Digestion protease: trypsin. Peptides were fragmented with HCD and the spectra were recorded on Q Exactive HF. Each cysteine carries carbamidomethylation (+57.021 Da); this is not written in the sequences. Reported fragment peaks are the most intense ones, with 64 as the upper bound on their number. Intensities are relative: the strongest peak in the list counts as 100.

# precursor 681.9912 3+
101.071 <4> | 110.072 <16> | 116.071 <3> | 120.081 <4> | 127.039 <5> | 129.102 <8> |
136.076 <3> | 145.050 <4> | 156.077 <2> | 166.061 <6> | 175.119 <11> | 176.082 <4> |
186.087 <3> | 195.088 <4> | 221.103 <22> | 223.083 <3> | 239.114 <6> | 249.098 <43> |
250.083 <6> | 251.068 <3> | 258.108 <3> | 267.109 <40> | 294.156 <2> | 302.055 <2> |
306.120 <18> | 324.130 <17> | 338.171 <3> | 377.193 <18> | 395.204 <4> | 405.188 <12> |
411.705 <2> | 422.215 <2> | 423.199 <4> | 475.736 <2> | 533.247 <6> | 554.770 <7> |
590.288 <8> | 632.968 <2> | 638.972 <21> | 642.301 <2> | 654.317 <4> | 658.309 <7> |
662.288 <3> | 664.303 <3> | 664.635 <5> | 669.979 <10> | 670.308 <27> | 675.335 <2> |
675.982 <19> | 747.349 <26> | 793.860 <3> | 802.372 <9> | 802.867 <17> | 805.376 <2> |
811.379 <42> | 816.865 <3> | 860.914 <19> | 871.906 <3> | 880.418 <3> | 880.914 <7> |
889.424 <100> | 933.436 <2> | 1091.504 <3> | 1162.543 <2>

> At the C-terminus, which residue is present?
R = arginine.

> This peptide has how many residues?
Its length is 19 residues.

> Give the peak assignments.
175.119 [y1], 675.335 [y5], 338.171 [y5 2+], 411.705 [y6 2+], 475.736 [y8 2+], 554.770 [y10 2+], 590.288 [y11 2+], 654.317 [y12 2+], 747.349 [y14 2+], 811.379 [y15 2+], 860.914 [y16 2+], 889.424 [y17 2+], 638.972 [y18 3+], 267.109 [b2], 324.130 [b3], 423.199 [b4], 658.309 [y5-NH3], 805.376 [y6-NH3], 933.436 [y8-NH3], 1091.504 [y10-NH3], 1162.543 [y11-NH3], 802.372 [y15-H2O 2+], 802.867 [y15-NH3 2+], 880.418 [y17-H2O 2+], 880.914 [y17-NH3 2+], 249.098 [b2-H2O], 306.120 [b3-H2O], 405.188 [b4-H2O], 533.247 [b5-H2O], 662.288 [b6-H2O], 239.114 [a2], 395.204 [a4], 675.982 [precursor-H2O 3+], 186.087 [GQ internal], 195.088 [HG internal], 258.108 [QE internal], 294.156 [HGV internal], 422.215 [HGVQ internal], 101.071 [imm Q], 110.072 [imm H], 120.081 [imm F]

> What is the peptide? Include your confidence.
EHGVQEGQAGTGAFPSCRR
Estimated confidence: 99%